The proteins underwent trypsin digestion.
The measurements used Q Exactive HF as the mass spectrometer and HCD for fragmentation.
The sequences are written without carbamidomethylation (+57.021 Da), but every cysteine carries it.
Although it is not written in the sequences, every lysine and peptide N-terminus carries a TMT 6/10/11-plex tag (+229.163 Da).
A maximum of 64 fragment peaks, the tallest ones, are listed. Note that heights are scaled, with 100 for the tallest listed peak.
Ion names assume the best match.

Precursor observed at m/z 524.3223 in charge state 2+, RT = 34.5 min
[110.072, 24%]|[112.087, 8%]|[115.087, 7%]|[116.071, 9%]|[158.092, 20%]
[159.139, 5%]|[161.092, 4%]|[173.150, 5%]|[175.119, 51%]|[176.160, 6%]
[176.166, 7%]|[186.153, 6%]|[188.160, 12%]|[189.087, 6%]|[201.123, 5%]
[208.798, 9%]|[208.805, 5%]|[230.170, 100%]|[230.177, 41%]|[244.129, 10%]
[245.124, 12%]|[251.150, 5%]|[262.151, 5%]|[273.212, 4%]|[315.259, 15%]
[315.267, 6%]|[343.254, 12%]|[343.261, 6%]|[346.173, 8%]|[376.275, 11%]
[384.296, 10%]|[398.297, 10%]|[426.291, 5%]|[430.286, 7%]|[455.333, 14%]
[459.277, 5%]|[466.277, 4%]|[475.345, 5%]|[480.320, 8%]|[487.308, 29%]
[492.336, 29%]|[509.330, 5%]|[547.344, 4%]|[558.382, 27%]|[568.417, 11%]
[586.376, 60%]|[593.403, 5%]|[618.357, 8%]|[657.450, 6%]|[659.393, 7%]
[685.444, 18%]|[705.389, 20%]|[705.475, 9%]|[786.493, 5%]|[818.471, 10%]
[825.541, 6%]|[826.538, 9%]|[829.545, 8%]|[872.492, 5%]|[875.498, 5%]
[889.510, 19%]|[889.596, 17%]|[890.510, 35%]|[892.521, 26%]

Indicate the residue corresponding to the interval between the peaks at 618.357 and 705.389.
Subtraction gives 87.032, which matches the residue mass of serine (S) (87.032).

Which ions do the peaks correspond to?
112.087: Imm-R-NH3, 158.092: y1-NH3, 175.119: y1, 230.170: tag ion, 244.129: SGV internal, 245.124: y2-NH3, 262.151: y2, 315.259: a1, 343.254: b1, 346.173: y3-NH3, 430.286: b2, 487.308: b3, 558.382: a4, 586.376: b4, 618.357: y6, 657.450: a5, 685.444: b5, 705.389: y7, 786.493: b6

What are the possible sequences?
LSGVVTSR - 99%

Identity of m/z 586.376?
The annotation at m/z 586.376 is b4, which stands for the first 4 residues (LSGV), charge 1+.

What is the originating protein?
Ladinin-1 (LAD1, O00515), residues 467 to 474.

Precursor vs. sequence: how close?
A theoretical m/z of 524.3216 puts the error at +1.3 ppm.

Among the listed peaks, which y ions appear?
y1, y2, y6 and y7.